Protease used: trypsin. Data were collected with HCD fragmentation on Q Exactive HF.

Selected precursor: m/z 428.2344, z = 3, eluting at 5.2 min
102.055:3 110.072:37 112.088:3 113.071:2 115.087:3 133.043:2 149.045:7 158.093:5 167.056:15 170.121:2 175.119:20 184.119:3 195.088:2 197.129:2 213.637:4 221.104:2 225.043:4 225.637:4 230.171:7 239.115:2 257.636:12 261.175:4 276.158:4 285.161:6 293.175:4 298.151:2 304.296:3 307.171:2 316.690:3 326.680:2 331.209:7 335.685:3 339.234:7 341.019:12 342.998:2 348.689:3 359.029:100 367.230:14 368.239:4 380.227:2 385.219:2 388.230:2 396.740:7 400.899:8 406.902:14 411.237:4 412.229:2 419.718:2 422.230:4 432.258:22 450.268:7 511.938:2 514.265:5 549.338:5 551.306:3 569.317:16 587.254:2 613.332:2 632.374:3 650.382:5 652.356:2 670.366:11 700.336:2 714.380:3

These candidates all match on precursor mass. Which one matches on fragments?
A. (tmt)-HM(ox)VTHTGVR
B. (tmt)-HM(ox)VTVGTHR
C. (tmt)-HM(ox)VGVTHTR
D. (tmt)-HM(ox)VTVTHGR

A fits best. Match counts for b and y ions: 15 for A, 13 for B, 10 for C and 13 for D.

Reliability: confident, 99%
Labelled peaks: 110.072 (Imm-H), 112.088 (Imm-R-17), 158.093 (y1-17), 175.119 (y1), 184.119 (b1(2+)), 221.104 (int. TH-18), 230.171 (cleaved tag), 239.115 (int. TH), 257.636 (b2(2+)), 276.158 (y5-18(2+)), 285.161 (y5(2+)), 307.171 (b3(2+)), 326.680 (y6-18(2+)), 331.209 (y3), 335.685 (y6(2+)), 339.234 (a1), 348.689 (b4-18(2+)), 367.230 (b1), 385.219 (y7(2+)), 406.902 (prec-64(3+)), 422.230 (prec-18(3+)), 432.258 (y4), 450.268 (b2-64), 514.265 (b2), 549.338 (b3-64), 551.306 (y5-18), 569.317 (y5), 613.332 (b3), 650.382 (b4-64), 652.356 (y6-18), 670.366 (y6), 714.380 (b4)